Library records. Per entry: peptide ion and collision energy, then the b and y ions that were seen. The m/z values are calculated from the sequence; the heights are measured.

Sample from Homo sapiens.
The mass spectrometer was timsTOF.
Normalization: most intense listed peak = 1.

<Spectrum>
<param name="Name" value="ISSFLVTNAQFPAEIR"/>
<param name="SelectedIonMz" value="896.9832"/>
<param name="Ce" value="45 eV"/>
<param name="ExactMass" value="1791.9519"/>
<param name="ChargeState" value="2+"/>
<mz>201.123 435.224 548.308 585.336 647.376 732.404 748.424 860.462 931.500 933.504 1045.542 1146.590 1208.631 1245.659</mz>
<intensity>0.438 0.340 0.438 0.425 0.399 1.000 0.386 0.379 0.157 0.314 0.588 0.157 0.294 0.431</intensity>
<ion>"b2" "b4" "b5" "y5" "b6" "y6" "b7" "y7" "y8" "b9" "y9" "y10" "b11" "y11"</ion>
</Spectrum>

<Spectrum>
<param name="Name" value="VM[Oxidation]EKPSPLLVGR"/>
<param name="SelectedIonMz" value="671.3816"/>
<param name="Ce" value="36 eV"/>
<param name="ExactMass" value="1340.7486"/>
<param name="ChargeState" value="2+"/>
<mz>247.111 376.154 444.293 504.249 654.430 688.333 741.462 838.515 898.470 966.609 1011.554 1095.652</mz>
<intensity>0.225 0.170 0.101 0.119 0.180 0.116 0.149 1.000 0.101 0.056 0.124 0.061</intensity>
<ion>"b2" "b3" "y4" "b4" "y6" "b6" "y7" "y8" "b8" "y9" "b9" "y10"</ion>
</Spectrum>

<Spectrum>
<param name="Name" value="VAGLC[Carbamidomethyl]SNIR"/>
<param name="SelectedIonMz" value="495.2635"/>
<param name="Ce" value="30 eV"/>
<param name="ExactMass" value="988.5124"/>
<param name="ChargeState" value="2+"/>
<mz>228.134 402.246 489.278 588.281 649.309 762.393 819.414 890.451</mz>
<intensity>0.109 0.097 0.113 0.086 0.408 0.145 1.000 0.308</intensity>
<ion>"b3" "y3" "y4" "b6" "y5" "y6" "y7" "y8"</ion>
</Spectrum>